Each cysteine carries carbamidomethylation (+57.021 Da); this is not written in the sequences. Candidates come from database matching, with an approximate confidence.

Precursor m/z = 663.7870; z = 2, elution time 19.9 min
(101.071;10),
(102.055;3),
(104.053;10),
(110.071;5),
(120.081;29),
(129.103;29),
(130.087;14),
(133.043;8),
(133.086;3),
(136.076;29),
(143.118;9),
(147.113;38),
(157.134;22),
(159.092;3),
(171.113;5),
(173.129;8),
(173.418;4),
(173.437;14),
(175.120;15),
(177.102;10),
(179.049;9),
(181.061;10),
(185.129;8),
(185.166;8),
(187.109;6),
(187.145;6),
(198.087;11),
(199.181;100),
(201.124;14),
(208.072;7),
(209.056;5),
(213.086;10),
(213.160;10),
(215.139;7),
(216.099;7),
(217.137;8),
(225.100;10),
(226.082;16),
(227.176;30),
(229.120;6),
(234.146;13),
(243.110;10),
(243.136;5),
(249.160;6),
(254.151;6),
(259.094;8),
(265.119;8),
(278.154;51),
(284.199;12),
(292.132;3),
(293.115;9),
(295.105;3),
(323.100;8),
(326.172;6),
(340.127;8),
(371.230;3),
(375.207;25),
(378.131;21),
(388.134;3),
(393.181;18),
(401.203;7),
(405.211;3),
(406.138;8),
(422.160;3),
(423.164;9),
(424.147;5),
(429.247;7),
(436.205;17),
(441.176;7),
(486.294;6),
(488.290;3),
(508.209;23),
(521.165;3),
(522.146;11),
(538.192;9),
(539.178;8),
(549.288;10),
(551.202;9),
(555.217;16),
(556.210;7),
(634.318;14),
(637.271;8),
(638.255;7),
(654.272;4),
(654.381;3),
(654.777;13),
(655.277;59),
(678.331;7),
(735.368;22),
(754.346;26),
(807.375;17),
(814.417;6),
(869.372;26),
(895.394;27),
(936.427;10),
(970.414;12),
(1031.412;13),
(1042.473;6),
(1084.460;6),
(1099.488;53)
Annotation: a1 = 101.071 | immonium M = 104.053 | immonium F = 120.081 | y1-H2O = 129.103 | y1-NH3 = 130.087 | y1 = 147.113 | b2-H2O = 225.100 | b2-NH3 = 226.082 | b2 = 243.110 | y2 = 278.154 | b3-NH3 = 340.127 | int. FDD = 378.131 | y3 = 393.181 | b4-NH3 = 441.176 | y4 = 508.209 | b5-H2O = 555.217 | y5-H2O = 637.271 | y5-NH3 = 638.255 | precursor-H2O++ = 654.777 | y5 = 655.277 | y6 = 754.346 | y7 = 869.372 | y8 = 970.414 | b9-H2O = 1031.412 | y9 = 1084.460
Proposed sequence: QNNTDVFDDMK
Confidence: very strong
Alternatives: none in contention
Chemical formula: C54H83N15O22S | Monoisotopic mass: 1325.5558 Da | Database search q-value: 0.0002 | Protein: Beta carbonic anhydrase 5, chloroplastic (BCA5, Q94CE3) | Location: 76-86 | Stretches of unproven order: Q1-N2

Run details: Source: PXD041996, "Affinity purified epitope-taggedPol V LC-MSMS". The sample comes from Arabidopsis thaliana. Experimental condition: strain: T87 cell line; material: cultured cells; genotype: stably expressing 3xFLAG-10xHis-NRPE1 and GFP; extract: anti-FLAG affinity purified Pol V complex; medium: JPL3 medium. Peptides were generated by digestion with trypsin. Instrument: Q Exactive; fragmentation: HCD.